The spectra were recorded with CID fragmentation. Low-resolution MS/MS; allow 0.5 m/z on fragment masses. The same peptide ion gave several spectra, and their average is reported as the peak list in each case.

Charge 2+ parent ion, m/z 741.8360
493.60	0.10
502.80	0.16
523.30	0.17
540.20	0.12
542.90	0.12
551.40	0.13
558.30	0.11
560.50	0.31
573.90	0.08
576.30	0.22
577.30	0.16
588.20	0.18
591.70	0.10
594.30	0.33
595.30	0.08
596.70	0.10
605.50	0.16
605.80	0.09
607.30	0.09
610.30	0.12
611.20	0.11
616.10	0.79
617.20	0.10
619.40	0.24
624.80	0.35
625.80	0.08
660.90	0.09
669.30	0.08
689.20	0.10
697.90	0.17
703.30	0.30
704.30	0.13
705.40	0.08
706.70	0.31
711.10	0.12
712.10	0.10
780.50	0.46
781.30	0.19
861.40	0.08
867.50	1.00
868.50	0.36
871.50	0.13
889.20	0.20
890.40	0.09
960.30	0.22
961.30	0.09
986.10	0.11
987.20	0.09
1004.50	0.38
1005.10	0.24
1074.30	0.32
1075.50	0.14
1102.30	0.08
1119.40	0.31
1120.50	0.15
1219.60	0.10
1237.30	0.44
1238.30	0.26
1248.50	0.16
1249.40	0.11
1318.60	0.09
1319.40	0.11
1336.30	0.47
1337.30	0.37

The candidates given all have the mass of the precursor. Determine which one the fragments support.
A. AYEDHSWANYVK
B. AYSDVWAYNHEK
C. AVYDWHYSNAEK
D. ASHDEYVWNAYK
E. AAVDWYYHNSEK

Answer: A
Per candidate, the matched b and y ions number 19 for A, 5 for B, 3 for C, 8 for D and 5 for E.

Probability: 99%
Fragment ions: 502.80 y8²⁺, 523.30 y4, 560.50 y9²⁺, 576.30 y5-H2O, 588.20 a5, 594.30 y5, 595.30 y5 iso1, 616.10 b5, 617.20 b5 iso1, 624.80 y10²⁺, 703.30 b6, 704.30 b6 iso1, 706.70 y11²⁺, 780.50 y6, 867.50 y7, 868.50 y7 iso1, 889.20 b7, 960.30 b8, 961.30 b8 iso1, 1004.50 y8, 1074.30 b9, 1075.50 b9 iso1, 1102.30 y9-NH3, 1119.40 y9, 1120.50 y9 iso1, 1237.30 b10, 1238.30 b10 iso1, 1248.50 y10, 1249.40 y10 iso1, 1318.60 b11-H2O, 1319.40 b11-NH3, 1336.30 b11, 1337.30 b11 iso1